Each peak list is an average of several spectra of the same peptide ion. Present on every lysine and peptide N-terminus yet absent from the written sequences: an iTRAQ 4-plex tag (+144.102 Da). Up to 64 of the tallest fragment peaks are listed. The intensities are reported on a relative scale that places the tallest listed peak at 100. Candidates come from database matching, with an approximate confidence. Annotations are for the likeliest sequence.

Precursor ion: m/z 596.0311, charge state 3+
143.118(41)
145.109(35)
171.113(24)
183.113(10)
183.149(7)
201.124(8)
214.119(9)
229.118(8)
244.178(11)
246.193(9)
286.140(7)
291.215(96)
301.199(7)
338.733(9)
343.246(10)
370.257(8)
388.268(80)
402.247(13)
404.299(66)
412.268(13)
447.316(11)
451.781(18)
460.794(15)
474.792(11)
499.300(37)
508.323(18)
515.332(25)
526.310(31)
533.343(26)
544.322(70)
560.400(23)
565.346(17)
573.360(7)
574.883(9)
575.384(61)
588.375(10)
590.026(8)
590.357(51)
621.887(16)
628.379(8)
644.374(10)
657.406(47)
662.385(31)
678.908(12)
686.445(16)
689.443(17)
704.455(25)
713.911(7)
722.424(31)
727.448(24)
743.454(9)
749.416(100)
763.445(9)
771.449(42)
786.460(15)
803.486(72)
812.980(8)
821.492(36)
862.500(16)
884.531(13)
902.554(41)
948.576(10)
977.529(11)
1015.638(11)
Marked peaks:
mz,ion
447.316,y2
560.400,y3
689.443,y4
803.486,y5
402.247,y5^2+
902.554,y6
451.781,y6^2+
1015.638,y7
508.323,y7^2+
565.346,y8^2+
621.887,y9^2+
678.908,y10^2+
722.424,y11^2+
244.178,b1
343.246,b2
544.322,b4
657.406,b5
771.449,b6
884.531,b7
786.460,y5-NH3
713.911,y11-NH3^2+
763.445,y12-NH3^2+
412.268,b3-H2O
526.310,b4-H2O
743.454,a6
590.026,precursor-H2O^3+
590.357,precursor-NH3^3+
214.119,internal-VN
515.332,internal-ELK
145.109,whole tag
Possible peptides: {"VVSNLNLVNELKR": "99%"}
PTMs: only the fixed ones; Calculated monoisotopic mass: 1785.0716 Da; Matched intensity: 45%

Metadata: The sample originates from Plasmodium falciparum. Method used for fragmentation: HCD.